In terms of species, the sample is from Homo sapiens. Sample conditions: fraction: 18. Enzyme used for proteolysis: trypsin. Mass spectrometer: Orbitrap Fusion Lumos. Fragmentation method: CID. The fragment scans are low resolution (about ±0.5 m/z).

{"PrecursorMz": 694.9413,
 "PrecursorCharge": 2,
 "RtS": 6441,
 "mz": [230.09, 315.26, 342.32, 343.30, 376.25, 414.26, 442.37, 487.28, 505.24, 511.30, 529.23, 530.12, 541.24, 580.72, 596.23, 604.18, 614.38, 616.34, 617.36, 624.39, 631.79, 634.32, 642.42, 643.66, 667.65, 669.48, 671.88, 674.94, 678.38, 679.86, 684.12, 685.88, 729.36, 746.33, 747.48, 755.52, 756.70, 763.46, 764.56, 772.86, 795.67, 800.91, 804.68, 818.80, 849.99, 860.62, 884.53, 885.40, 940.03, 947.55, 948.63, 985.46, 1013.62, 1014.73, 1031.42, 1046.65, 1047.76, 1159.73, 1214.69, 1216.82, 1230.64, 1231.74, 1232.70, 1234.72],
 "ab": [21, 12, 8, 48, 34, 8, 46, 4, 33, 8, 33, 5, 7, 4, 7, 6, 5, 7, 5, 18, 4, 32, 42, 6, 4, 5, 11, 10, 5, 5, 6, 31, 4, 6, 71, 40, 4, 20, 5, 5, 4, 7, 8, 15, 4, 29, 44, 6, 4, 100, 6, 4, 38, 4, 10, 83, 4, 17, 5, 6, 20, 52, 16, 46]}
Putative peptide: [TMT6plex]-LVSILEEK[TMT6plex] [0.99]
Chemical formula: C58[13C]8H115N11[15N]2O18
Calculated monoisotopic mass: 1387.8692 Da
Precursor error: -0.8 ppm
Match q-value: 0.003
Protein: FH1/FH2 domain-containing protein 1 (FHOD1, Q9Y613)
Taxon: Homo sapiens
Specificity: one end was not made by the enzyme
Stretches of unproven order: none
Labelled peaks:
947.55  y6
1046.65  y7
747.48  y4
343.30  b1
442.37  b2
884.53  b6
642.42  b4
755.52  b5
1013.62  b7
376.25  y1
529.23  b3
505.24  y2
634.32  y3
685.88  prec-H2O++
860.62  y5
624.39  b4-H2O
315.26  a1
414.26  a2
511.30  b3-H2O
616.34  y3-H2O
885.40  b6 13C
948.63  y6 13C
530.12  b3 13C
756.70  b5 13C
1014.73  b7 13C
729.36  y4-H2O
487.28  y2-H2O
1047.76  y7 13C